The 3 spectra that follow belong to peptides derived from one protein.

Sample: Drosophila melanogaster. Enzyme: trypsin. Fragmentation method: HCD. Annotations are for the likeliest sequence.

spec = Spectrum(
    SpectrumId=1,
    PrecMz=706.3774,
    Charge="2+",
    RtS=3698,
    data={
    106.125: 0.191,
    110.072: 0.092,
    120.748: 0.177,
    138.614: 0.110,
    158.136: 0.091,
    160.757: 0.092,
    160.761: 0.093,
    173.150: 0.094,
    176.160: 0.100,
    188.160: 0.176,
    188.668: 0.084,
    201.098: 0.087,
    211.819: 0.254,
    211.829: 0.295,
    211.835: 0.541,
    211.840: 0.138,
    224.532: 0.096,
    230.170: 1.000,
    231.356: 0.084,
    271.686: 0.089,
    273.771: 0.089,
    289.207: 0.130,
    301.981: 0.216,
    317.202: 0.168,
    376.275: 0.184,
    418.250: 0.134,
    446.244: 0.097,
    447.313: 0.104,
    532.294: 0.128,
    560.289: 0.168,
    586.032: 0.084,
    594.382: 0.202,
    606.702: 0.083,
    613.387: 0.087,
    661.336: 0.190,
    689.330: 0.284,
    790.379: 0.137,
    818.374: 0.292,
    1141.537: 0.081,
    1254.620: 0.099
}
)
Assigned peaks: 230.17 is tag ion, 818.37 is b5, 689.33 is b4, 594.38 is y3, 661.34 is a4, 376.28 is y1, 560.29 is b3, 317.20 is b1, 790.38 is a5, 418.25 is a2, 289.21 is a1, 532.29 is a3, 447.31 is y2, 446.24 is b2
First choice: (tmt)-SENEEFAK(tmt)
ID confidence: confident, 99%

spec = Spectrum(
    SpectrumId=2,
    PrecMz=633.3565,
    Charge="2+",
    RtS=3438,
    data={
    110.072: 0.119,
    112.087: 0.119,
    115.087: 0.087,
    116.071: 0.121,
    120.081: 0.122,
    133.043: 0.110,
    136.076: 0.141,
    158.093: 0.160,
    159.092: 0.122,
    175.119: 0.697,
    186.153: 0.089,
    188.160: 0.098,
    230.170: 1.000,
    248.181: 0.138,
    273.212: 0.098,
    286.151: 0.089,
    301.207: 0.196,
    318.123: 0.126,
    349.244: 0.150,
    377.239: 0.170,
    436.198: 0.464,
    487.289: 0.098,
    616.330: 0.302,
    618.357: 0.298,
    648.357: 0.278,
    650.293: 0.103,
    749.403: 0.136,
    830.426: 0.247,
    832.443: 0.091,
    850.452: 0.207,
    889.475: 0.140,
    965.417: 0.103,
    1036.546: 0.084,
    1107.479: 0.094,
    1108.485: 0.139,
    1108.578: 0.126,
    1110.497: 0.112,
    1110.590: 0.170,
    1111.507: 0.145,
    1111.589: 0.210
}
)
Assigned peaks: 230.17 is tag ion, 175.12 is y1, 618.36 is y5, 648.36 is b4, 850.45 is b6, 377.24 is b1, 158.09 is y1-NH3, 349.24 is a1, 889.48 is y8, 749.40 is b5, 120.08 is imm F, 112.09 is imm R-NH3, 832.44 is b6-H2O, 286.15 is y2-NH3
First choice: (tmt)-FVGDTTIQR
ID confidence: confident, 99%

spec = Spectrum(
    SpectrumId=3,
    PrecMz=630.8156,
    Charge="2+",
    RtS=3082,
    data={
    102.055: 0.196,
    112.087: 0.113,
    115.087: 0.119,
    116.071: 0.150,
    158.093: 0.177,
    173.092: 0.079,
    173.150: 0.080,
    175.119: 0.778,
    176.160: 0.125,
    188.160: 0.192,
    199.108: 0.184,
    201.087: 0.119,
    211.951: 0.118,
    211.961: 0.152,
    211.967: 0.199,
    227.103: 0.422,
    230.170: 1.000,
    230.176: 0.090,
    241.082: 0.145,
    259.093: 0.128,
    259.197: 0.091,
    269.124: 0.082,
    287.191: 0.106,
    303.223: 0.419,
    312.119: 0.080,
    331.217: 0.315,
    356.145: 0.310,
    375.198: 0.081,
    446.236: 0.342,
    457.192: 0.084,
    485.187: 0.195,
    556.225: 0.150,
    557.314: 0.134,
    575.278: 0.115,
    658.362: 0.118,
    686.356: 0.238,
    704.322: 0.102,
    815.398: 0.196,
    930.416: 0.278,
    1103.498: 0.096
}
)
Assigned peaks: 230.17 is tag ion, 175.12 is y1, 227.10 is int PE, 303.22 is a1, 446.24 is y4, 331.22 is b1, 356.15 is int PEE, 930.42 is y8, 686.36 is b4, 102.06 is imm E, 815.40 is b5, 485.19 is int PEEE, 199.11 is int PE-CO, 158.09 is y1-NH3, 556.23 is int PEEEA, 241.08 is int EE-H2O, 557.31 is b3, 259.09 is int EE, 201.09 is int EA, 658.36 is a4, 575.28 is y5, 112.09 is imm R-NH3, 704.32 is y6, 375.20 is y3, 173.09 is int EA-CO
First choice: (tmt)-TPEEEAAER
ID confidence: confident, 99%

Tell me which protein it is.
MYND-type zinc finger-containing chromatin reader Zmynd8 (Zmynd8, Q7KRS9).